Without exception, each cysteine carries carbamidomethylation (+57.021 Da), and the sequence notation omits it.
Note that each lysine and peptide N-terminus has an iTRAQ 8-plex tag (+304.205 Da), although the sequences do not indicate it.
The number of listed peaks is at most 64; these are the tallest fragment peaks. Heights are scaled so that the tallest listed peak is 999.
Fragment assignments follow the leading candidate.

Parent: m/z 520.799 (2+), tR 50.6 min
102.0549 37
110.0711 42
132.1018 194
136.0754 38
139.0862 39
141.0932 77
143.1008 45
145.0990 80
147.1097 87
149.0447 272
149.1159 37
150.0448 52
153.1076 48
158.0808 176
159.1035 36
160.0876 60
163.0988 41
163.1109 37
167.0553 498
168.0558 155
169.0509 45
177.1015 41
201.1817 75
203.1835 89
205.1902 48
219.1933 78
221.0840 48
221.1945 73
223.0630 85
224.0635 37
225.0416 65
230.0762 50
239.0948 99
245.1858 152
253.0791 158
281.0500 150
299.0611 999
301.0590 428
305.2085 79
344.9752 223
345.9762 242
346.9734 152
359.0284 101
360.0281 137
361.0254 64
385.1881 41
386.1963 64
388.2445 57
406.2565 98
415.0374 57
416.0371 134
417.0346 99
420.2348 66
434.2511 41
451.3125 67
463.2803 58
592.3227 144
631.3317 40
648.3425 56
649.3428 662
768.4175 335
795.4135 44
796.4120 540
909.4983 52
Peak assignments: 132.10 = y1, 245.19 = y2, 406.26 = b1, 463.28 = b2, 592.32 = b3, 649.34 = b4, 796.41 = b5, 909.50 = b6, 631.33 = b4-H2O, 768.42 = a5, 102.05 = E immonium
Call: TGEGFLL (0.98)
PTMs: only the fixed ones
Molecular formula: C41[13C]7H77N10[15N]O14
Cleavages seen: 6 of 6
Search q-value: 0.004
Precursor neutral mass: 1039.583 Da
Cleavage: one end was not made by the enzyme
Residues the ladder does not order: none

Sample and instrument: Sample origin: Penaeus vannamei. Cleavage enzyme: trypsin. The data come from Q Exactive HF.